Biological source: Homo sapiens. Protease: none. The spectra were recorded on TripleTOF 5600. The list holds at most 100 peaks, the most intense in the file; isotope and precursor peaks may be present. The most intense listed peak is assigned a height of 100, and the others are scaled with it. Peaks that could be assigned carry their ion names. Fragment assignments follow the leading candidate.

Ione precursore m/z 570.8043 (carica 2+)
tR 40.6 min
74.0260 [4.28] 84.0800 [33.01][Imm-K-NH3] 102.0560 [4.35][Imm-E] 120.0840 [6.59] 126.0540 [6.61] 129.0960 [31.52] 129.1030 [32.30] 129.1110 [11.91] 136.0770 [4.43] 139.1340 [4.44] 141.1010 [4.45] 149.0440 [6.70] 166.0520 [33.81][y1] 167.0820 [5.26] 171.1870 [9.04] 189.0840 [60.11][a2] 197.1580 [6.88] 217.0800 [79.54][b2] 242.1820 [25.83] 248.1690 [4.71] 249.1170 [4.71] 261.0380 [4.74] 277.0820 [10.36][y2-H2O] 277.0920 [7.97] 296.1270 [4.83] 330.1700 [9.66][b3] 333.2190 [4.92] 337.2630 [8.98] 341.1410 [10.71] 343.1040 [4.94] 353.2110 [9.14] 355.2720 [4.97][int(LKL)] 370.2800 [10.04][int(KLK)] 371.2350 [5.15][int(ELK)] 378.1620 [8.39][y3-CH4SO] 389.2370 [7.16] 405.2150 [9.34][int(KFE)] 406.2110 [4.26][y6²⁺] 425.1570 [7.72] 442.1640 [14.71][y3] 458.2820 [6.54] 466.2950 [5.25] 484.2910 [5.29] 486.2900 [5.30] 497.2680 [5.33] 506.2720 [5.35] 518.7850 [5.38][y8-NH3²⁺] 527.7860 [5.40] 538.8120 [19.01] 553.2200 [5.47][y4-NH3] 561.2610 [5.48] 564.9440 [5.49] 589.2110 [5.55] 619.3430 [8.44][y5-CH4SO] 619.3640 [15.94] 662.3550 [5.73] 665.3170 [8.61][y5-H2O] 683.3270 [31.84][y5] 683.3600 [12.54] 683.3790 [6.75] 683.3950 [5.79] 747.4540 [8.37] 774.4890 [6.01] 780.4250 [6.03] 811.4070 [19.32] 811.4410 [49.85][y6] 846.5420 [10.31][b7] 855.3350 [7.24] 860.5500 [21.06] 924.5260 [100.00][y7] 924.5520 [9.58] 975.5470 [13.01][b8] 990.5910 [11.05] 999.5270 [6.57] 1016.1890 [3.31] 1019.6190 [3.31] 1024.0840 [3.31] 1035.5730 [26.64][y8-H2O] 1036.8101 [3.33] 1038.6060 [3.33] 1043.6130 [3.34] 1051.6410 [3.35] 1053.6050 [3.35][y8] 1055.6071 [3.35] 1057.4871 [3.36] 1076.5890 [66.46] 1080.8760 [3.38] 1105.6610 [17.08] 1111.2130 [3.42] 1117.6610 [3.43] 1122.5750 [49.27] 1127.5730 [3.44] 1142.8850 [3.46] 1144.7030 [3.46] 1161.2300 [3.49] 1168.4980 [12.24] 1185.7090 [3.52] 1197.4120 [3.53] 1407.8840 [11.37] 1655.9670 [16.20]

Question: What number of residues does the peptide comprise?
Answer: Its length is 9 residues.

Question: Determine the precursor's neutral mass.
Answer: Taking the proton mass 1.00728 off the m/z and then multiplying by 2 gives 1139.594 Da.

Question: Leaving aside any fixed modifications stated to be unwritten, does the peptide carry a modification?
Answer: Yes, list oxidation on M9.

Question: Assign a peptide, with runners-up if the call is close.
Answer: SELKLKFEM[Oxidation] 0.99